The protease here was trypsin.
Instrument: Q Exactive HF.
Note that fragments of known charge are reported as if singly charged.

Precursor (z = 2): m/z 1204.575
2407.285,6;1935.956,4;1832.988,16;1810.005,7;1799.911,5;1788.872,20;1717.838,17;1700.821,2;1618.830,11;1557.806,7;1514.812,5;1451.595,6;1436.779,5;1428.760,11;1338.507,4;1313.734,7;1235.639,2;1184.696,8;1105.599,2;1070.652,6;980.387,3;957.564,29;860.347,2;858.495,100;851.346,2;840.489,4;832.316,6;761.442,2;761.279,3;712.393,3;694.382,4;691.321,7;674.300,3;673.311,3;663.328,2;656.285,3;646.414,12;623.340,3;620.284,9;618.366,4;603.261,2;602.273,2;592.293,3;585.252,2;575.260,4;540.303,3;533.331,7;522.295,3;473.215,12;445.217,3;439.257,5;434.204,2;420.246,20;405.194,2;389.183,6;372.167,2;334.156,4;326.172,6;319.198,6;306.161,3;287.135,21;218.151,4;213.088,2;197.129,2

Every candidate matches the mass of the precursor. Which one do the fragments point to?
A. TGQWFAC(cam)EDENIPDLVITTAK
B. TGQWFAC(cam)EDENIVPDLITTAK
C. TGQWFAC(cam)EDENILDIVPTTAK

Option B.

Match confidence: very strong
Peak annotations: y2 218.151 | y3 319.198 | y4 420.246 | y5 533.331 | y6 646.414 | y7 761.442 | y8 858.495 | y9 957.564 | y10 1070.652 | y11 1184.696 | y12 1313.734 | y13 1428.760 | y14 1557.806 | y15 1717.838 | y16 1788.872 | y17 1935.956 | b3 287.135 | b4 473.215 | b5 620.284 | b6 691.321 | b7 851.346 | b8 980.387 | b11 1338.507 | b12 1451.595 | y8-H2O 840.489 | y15-NH3 1700.821 | b5-H2O 602.273 | b5-NH3 603.261 | b6-H2O 673.311 | b6-NH3 674.300 | a4 445.217 | a5 592.293 | a6 663.328 | VP internal 197.129 | PD internal 213.088 | WF-CO internal 306.161 | PDL internal 326.172 | WF internal 334.156 | GQW internal 372.167 | WFA internal 405.194 | PDLI internal 439.257 | PDLIT internal 540.303